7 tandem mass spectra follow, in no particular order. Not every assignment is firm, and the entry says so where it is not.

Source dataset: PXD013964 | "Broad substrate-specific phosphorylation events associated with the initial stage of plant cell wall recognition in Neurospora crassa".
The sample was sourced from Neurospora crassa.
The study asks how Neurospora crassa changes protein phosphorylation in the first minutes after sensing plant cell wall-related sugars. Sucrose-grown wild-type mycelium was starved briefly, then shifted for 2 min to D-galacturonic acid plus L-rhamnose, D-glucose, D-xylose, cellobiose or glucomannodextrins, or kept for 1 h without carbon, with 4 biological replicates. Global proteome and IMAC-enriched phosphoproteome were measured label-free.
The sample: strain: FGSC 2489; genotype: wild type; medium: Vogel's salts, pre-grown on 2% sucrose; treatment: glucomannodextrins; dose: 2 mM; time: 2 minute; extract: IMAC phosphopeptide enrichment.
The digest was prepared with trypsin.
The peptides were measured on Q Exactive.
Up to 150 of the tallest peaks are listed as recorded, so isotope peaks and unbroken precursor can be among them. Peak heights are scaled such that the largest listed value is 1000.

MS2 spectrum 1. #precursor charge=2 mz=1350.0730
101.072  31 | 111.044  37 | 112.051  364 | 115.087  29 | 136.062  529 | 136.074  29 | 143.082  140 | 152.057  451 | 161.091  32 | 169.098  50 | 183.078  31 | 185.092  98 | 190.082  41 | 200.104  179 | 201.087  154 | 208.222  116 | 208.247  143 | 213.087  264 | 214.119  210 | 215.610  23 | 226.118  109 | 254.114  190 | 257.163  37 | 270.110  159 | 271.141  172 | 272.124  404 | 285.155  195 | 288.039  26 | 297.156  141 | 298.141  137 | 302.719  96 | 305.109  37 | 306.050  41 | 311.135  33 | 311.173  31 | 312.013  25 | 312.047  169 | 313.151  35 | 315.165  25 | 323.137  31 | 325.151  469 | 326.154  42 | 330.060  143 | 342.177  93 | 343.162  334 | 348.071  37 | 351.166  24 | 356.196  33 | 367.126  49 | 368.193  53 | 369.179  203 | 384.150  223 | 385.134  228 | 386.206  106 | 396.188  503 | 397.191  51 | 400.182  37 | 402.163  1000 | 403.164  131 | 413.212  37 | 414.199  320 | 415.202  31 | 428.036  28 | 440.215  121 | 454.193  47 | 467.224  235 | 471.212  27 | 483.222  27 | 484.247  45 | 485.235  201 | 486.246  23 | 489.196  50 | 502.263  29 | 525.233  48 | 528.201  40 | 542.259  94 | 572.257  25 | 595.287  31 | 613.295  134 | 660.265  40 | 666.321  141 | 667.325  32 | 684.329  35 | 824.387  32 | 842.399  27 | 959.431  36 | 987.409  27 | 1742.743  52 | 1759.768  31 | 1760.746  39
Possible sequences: {"EAAAAAQAGTPTTSHS(+79.97)HQEINGSPDGN": 0.70, "EAAAAAQAGTPTTS(+79.97)HSHQEINGSPDGN": 0.15, "EAAAAAQAGTPTT(+79.97)SHSHQEINGSPDGN": 0.05, "EAAAAAQAGTPT(+79.97)TSHSHQEINGSPDGN": 0.05}
Same sequence; the site is what is uncertain.
Identified fragments, taking the likeliest candidate: 190.082 (y2) | 305.109 (y3) | 402.163 (y4) | 489.196 (y5) | 660.265 (y7) | 201.087 (b2) | 272.124 (b3) | 343.162 (b4) | 414.199 (b5) | 485.235 (b6) | 613.295 (b7) | 684.329 (b8) | 842.399 (b10) | 384.150 (y4-H2O) | 385.134 (y4-NH3) | 528.201 (y6-H2O) | 1759.768 (y17-H3PO4) | 183.078 (b2-H2O) | 254.114 (b3-H2O) | 325.151 (b4-H2O) | 396.188 (b5-H2O) | 467.224 (b6-H2O) | 595.287 (b7-H2O) | 666.321 (b8-H2O) | 824.387 (b10-H2O) | 315.165 (a4) | 386.206 (a5) | 115.087 (internal AA-CO) | 143.082 (internal AA) | 185.092 (internal SP) | 200.104 (internal AQ) | 213.087 (internal PD) | 214.119 (internal AAA) | 270.110 (internal PDG) | 271.141 (internal AAQ) | 285.155 (internal ING) | 342.177 (internal AAAQ) | 101.072 (Q immonium) | 326.154 (b4-H2O iso1) | 397.191 (b5-H2O iso1) | 403.164 (y4 iso1) | 415.202 (b5 iso1) | 667.325 (b8-H2O iso1)

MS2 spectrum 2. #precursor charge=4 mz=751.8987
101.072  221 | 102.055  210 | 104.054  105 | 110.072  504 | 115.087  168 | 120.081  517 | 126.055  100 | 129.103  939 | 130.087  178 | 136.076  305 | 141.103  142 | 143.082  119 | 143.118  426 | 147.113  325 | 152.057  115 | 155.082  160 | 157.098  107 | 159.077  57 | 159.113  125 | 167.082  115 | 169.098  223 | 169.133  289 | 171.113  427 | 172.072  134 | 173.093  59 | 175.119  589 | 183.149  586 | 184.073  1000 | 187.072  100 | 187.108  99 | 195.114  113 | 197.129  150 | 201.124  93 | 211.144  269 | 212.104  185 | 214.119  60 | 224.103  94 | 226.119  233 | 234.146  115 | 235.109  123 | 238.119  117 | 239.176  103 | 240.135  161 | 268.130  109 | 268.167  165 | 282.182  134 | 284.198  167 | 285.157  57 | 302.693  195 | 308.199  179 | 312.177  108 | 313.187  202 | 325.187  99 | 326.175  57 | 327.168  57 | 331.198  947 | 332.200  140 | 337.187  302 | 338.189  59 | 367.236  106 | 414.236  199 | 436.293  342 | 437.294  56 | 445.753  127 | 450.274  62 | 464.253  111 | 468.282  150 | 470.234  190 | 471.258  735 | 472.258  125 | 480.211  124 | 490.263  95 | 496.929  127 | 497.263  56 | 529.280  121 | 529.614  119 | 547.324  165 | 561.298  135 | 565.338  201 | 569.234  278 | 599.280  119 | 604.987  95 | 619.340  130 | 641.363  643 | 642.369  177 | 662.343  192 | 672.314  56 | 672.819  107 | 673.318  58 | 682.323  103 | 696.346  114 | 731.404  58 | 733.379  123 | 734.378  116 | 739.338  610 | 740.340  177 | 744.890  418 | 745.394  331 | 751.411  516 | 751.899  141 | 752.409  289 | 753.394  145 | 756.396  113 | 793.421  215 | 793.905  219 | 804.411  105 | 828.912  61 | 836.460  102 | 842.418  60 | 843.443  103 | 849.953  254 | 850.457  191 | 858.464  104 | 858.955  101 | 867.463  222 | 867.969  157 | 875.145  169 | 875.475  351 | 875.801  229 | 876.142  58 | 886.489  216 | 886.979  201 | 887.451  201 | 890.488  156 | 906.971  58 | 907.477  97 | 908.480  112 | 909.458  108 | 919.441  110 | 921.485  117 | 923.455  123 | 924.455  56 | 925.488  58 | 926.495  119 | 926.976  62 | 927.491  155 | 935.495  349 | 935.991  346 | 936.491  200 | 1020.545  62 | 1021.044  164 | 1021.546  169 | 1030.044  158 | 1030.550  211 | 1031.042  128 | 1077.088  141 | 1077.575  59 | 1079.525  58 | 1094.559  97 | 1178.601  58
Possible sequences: {"LGLPPIKEPVEPERSEPINGLGIGT(+79.97)PSK": 0.98}
Identified fragments: 147.113 (y1) | 234.146 (y2) | 331.198 (y3) | 569.234 (y5) | 682.323 (y6) | 739.338 (y7) | 909.458 (y9) | 171.113 (b2) | 284.198 (b3) | 886.489 (b16^2+) | 1077.088 (b20^2+) | 129.103 (y1-H2O) | 130.087 (y1-NH3) | 313.187 (y3-H2O) | 157.098 (y3-H2O^2+) | 414.236 (y4-H3PO4) | 471.258 (y5-H3PO4) | 641.363 (y7-H3PO4) | 867.463 (y17-H3PO4^2+) | 1030.044 (y20-H3PO4^2+) | 1094.559 (y21-H3PO4^2+) | 926.495 (b17-NH3^2+) | 143.118 (a2) | 751.899 (precursor^4+) | 268.167 (internal GLP) | 285.157 (internal ING) | 308.199 (internal LPP) | 325.187 (internal PIN) | 326.175 (internal EPV) | 436.293 (internal PPIK) | 468.282 (internal PIKE) | 470.234 (internal PERS) | 565.338 (internal PPIKE) | 599.280 (internal PERSE) | 102.055 (E immonium) | 332.200 (y3 iso1) | 437.294 (internal PPIK iso1) | 472.258 (y5-H3PO4 iso1) | 642.369 (y7-H3PO4 iso1) | 740.340 (y7 iso1) | 867.969 (y17-H3PO4^2+ iso1) | 1030.550 (y20-H3PO4^2+ iso1)

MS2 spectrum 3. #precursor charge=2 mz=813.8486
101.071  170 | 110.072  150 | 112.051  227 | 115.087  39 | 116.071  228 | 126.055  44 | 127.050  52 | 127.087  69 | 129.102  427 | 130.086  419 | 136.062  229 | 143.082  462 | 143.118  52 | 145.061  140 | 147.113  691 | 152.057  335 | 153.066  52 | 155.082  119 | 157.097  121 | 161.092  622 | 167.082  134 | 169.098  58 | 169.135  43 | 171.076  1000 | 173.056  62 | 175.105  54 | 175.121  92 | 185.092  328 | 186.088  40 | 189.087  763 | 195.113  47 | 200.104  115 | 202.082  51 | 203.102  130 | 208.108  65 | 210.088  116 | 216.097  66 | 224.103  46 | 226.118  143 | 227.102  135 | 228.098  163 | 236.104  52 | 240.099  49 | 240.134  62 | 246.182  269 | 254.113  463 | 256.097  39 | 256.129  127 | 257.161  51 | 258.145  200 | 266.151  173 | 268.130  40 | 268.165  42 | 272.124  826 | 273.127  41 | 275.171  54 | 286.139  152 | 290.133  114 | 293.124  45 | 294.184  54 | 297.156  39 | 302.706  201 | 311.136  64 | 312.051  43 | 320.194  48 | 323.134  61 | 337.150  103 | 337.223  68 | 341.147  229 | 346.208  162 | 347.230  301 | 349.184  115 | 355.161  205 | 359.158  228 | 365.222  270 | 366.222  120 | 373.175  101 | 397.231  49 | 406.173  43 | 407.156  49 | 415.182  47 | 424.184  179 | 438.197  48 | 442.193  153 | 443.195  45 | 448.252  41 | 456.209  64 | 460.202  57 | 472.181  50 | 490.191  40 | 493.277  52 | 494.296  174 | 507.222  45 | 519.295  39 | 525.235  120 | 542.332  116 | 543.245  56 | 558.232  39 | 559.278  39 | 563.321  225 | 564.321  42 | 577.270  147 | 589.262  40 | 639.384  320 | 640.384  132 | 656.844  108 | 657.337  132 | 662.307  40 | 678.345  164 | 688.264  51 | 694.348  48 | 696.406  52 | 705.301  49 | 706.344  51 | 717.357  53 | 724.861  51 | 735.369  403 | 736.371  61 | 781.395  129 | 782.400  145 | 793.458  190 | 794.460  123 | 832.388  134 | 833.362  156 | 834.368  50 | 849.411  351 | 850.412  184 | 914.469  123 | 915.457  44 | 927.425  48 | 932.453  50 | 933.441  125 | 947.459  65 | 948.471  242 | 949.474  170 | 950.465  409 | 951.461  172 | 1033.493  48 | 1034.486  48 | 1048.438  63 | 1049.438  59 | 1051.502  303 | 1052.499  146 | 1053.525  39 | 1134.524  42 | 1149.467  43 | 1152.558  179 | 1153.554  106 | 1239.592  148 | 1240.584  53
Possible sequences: {"TSTSTTTNGDS(+79.97)FTVK": 0.99}
Identified fragments: 147.113 (y1) | 246.182 (y2) | 347.230 (y3) | 494.296 (y4) | 1048.438 (y9) | 189.087 (b2) | 290.133 (b3) | 129.102 (y1-H2O) | 130.086 (y1-NH3) | 563.321 (y5-H3PO4) | 678.345 (y6-H3PO4) | 735.369 (y7-H3PO4) | 849.411 (y8-H3PO4) | 950.465 (y9-H3PO4) | 1051.502 (y10-H3PO4) | 1152.558 (y11-H3PO4) | 1239.592 (y12-H3PO4) | 171.076 (b2-H2O) | 272.124 (b3-H2O) | 359.158 (b4-H2O) | 460.202 (b5-H2O) | 662.307 (b7-H2O) | 833.362 (b9-H2O) | 161.092 (a2) | 145.061 (internal GD-CO) | 173.056 (internal GD) | 185.092 (internal TT-H2O) | 203.102 (internal TT) | 216.097 (internal TN) | 273.127 (b3-H2O iso1) | 564.321 (y5-H3PO4 iso1) | 736.371 (y7-H3PO4 iso1) | 834.368 (b9-H2O iso1) | 850.412 (y8-H3PO4 iso1) | 951.461 (y9-H3PO4 iso1) | 1049.438 (y9 iso1) | 1052.499 (y10-H3PO4 iso1) | 1153.554 (y11-H3PO4 iso1)

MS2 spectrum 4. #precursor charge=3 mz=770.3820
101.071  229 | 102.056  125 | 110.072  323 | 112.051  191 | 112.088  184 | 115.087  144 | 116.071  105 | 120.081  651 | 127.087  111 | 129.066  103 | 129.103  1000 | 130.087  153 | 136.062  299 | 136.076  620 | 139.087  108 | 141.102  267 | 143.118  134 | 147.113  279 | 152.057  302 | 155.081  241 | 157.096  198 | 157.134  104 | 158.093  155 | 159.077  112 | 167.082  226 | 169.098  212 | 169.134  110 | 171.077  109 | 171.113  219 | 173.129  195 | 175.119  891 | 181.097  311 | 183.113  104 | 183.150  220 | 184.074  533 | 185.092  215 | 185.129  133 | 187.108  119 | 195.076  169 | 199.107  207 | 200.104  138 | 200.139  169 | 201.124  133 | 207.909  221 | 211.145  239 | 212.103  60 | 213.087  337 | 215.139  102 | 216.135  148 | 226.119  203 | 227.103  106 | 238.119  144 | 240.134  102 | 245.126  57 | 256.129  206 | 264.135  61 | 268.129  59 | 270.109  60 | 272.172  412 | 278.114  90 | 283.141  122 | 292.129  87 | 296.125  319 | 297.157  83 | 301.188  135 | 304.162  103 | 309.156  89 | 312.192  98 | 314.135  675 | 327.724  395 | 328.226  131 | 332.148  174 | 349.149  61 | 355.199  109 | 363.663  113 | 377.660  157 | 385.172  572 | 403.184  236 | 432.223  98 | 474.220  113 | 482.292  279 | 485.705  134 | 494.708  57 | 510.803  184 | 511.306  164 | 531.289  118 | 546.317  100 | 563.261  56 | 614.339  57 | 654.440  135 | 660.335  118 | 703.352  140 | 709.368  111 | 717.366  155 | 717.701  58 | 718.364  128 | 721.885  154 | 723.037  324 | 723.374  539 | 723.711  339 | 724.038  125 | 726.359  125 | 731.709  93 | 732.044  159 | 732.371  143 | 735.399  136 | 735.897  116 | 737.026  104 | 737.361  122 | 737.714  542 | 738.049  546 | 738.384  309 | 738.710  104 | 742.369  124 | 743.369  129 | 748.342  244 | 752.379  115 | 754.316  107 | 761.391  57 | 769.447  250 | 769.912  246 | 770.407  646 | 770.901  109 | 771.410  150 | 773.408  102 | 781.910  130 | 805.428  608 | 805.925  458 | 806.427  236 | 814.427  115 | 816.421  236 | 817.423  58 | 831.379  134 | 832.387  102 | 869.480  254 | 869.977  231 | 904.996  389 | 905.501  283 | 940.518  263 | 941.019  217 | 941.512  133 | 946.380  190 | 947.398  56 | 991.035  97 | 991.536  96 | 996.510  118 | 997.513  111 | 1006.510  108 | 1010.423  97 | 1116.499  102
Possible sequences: {"(+42.01)-STTAAKAS(+79.97)GSYAAGPPDILRPR": 0.85}
Identified fragments: 175.119 (y1) | 272.172 (y2) | 654.440 (y5) | 327.724 (y5^2+) | 482.292 (y8^2+) | 510.803 (y9^2+) | 546.317 (y10^2+) | 735.399 (y14^2+) | 332.148 (b3) | 403.184 (b4) | 474.220 (b5) | 158.093 (y1-NH3) | 805.428 (y16-H3PO4^2+) | 869.480 (y17-H3PO4^2+) | 904.996 (y18-H3PO4^2+) | 940.518 (y19-H3PO4^2+) | 991.035 (y20-H3PO4^2+) | 213.087 (b2-H2O) | 314.135 (b3-H2O) | 385.172 (b4-H2O) | 742.369 (b8-H3PO4) | 102.056 (a1) | 200.104 (internal AAG) | 226.119 (internal AGP) | 297.157 (internal AAGP) | 112.088 (R-NH3 immonium) | 136.076 (Y immonium) | 328.226 (y5^2+ iso1) | 511.306 (y9^2+ iso1) | 735.897 (y14^2+ iso1) | 805.925 (y16-H3PO4^2+ iso1) | 806.427 (y16-H3PO4^2+ iso2) | 869.977 (y17-H3PO4^2+ iso1) | 905.501 (y18-H3PO4^2+ iso1) | 941.019 (y19-H3PO4^2+ iso1) | 991.536 (y20-H3PO4^2+ iso1)

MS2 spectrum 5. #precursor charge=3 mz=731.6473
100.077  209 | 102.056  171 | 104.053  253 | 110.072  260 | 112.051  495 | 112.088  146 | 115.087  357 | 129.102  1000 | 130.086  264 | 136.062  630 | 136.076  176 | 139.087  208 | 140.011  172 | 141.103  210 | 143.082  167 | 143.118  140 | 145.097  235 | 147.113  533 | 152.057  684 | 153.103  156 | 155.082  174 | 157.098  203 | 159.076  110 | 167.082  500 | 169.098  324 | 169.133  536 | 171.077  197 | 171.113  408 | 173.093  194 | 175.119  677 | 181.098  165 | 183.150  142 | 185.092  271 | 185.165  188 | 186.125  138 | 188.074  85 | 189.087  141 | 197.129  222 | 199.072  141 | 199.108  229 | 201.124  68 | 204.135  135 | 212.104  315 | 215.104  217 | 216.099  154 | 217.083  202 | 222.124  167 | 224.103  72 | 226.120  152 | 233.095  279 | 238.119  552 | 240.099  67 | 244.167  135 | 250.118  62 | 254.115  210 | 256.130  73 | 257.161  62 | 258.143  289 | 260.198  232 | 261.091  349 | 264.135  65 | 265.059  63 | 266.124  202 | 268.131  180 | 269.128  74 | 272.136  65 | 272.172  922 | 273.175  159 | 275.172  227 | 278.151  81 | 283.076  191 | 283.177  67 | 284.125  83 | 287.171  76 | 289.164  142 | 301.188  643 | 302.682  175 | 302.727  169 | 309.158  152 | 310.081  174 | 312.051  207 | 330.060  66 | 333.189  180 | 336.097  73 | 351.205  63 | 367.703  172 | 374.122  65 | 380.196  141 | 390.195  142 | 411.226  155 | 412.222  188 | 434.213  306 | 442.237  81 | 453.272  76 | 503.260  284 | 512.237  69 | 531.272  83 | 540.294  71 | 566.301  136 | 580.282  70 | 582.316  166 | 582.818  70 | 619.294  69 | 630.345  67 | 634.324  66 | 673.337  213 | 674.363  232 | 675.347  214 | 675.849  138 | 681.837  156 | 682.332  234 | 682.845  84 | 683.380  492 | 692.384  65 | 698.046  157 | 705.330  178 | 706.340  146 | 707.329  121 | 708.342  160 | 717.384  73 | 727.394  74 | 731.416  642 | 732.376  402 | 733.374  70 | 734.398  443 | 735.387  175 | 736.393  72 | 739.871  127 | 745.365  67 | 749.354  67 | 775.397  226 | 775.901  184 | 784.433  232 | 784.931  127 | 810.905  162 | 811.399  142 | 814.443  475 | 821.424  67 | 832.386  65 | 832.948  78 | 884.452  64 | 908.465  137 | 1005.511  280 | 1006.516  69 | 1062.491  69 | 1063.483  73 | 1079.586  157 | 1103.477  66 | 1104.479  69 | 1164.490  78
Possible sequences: {"AAS(+79.97)PALS(+79.97)DVDTPSSPAHQPGK": 0.50, "AAS(+79.97)PALSDVDT(+79.97)PSSPAHQPGK": 0.45}
Same sequence; the site is what is uncertain.
Identified fragments, taking the likeliest candidate: 147.113 (y1) | 204.135 (y2) | 301.188 (y3) | 566.301 (y5) | 734.398 (y7) | 367.703 (y7^2+) | 821.424 (y8) | 908.465 (y9) | 1005.511 (y10) | 503.260 (y10^2+) | 143.082 (b2) | 310.081 (b3) | 129.102 (y1-H2O) | 130.086 (y1-NH3) | 186.125 (y2-H2O) | 283.177 (y3-H2O) | 412.222 (y4-NH3) | 212.104 (b3-H3PO4) | 309.158 (b4-H3PO4) | 380.196 (b5-H3PO4) | 115.087 (a2) | 110.072 (H immonium) | 1006.516 (y10 iso1)

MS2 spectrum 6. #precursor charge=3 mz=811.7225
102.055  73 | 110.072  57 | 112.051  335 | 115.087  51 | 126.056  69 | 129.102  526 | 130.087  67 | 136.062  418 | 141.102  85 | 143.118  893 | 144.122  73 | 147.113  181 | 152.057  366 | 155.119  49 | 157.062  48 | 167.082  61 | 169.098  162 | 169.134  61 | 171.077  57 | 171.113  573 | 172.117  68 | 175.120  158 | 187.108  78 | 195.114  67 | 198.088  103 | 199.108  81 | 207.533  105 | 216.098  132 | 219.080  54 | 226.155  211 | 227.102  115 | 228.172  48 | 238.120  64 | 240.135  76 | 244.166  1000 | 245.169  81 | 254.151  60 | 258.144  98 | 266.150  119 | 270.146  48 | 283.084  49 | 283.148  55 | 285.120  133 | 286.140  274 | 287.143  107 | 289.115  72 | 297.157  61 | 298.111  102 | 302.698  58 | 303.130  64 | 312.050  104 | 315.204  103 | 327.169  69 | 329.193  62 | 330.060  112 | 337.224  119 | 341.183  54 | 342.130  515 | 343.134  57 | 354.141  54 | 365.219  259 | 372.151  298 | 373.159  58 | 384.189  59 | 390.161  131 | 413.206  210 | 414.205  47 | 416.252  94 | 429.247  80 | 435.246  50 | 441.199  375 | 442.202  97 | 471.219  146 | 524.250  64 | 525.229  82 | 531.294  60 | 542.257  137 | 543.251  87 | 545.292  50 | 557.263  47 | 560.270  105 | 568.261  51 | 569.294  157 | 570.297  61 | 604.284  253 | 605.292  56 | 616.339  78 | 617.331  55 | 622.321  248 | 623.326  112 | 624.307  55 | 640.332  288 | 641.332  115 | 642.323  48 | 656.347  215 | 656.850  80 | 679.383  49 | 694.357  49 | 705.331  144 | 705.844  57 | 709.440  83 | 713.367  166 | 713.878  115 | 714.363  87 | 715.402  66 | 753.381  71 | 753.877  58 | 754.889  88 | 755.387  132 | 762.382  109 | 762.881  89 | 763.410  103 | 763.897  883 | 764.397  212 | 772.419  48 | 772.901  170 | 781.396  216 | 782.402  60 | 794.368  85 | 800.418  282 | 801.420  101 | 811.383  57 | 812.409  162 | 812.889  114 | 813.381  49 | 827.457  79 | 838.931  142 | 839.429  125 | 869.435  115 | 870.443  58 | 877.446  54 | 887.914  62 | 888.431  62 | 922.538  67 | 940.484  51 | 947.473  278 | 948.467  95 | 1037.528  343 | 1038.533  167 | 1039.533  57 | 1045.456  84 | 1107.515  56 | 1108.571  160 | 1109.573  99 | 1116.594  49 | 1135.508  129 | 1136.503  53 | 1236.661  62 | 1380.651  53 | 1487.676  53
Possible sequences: {"AVSSNTVPEDVKAPAS(+79.97)PSAETAPK": 0.98}
Identified fragments: 147.113 (y1) | 244.166 (y2) | 315.204 (y3) | 416.252 (y4) | 545.292 (y5) | 616.339 (y6) | 800.418 (y8) | 1135.508 (y11) | 568.261 (y11^2+) | 887.914 (y17^2+) | 171.113 (b2) | 258.144 (b3) | 560.270 (b6) | 129.102 (y1-H2O) | 130.087 (y1-NH3) | 226.155 (y2-H2O) | 869.435 (y9-H3PO4) | 940.484 (y10-H3PO4) | 1037.528 (y11-H3PO4) | 1108.571 (y12-H3PO4) | 1236.661 (y13-H3PO4) | 838.931 (y17-H3PO4^2+) | 240.135 (b3-H2O) | 327.169 (b4-H2O) | 542.257 (b6-H2O) | 543.251 (b6-NH3) | 143.118 (a2) | 270.146 (internal TAP) | 285.120 (internal SNT-H2O) | 289.115 (internal SSN) | 303.130 (internal SNT) | 342.130 (internal PED) | 390.161 (internal SSNT) | 441.199 (internal VPED) | 557.263 (internal PSAETA) | 569.294 (internal PEDVK) | 640.332 (internal PEDVKA) | 102.055 (E immonium) | 144.122 (a2 iso1) | 172.117 (b2 iso1) | 245.169 (y2 iso1) | 343.134 (internal PED iso1) | 442.202 (internal VPED iso1) | 570.297 (internal PEDVK iso1) | 641.332 (internal PEDVKA iso1) | 801.420 (y8 iso1) | 839.429 (y17-H3PO4^2+ iso1) | 870.443 (y9-H3PO4 iso1) | 1038.533 (y11-H3PO4 iso1) | 1039.533 (y11-H3PO4 iso2) | 1109.573 (y12-H3PO4 iso1) | 1136.503 (y11 iso1)

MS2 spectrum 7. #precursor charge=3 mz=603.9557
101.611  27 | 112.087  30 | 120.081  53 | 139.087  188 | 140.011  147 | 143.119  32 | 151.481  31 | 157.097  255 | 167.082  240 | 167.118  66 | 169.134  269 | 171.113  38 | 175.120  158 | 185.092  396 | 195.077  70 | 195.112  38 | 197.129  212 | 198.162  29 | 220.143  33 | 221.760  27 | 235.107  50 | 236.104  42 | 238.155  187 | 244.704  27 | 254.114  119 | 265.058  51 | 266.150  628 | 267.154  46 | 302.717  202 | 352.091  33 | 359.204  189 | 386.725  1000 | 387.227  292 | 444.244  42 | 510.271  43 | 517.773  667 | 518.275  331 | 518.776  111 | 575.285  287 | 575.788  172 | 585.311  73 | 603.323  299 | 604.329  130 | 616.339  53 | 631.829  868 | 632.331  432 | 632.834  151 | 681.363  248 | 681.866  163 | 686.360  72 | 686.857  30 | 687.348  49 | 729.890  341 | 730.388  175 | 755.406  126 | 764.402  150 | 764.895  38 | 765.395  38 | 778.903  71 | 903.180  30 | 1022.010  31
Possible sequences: {"SPS(+79.97)PVIDFDGLSRPSR": 0.60, "S(+79.97)PSPVIDFDGLSRPSR": 0.35}
Same sequence; the site is what is uncertain.
Identified fragments, taking the likeliest candidate: 175.120 (y1) | 359.204 (y3) | 386.725 (y7^2+) | 517.773 (y9^2+) | 575.285 (y10^2+) | 631.829 (y11^2+) | 681.363 (y12^2+) | 729.890 (y13^2+) | 185.092 (b2) | 352.091 (b3) | 585.311 (y5-NH3) | 764.402 (y14-H3PO4^2+) | 167.082 (b2-H2O) | 254.114 (b3-H3PO4) | 157.097 (a2) | 143.119 (internal GL-CO) | 169.134 (internal PV-CO) | 171.113 (internal GL) | 197.129 (internal PV) | 265.058 (internal PS(+79.97)) | 112.087 (R-NH3 immonium) | 120.081 (F immonium) | 387.227 (y7^2+ iso1) | 518.275 (y9^2+ iso1) | 518.776 (y9^2+ iso2) | 575.788 (y10^2+ iso1) | 632.331 (y11^2+ iso1) | 632.834 (y11^2+ iso2) | 681.866 (y12^2+ iso1) | 730.388 (y13^2+ iso1)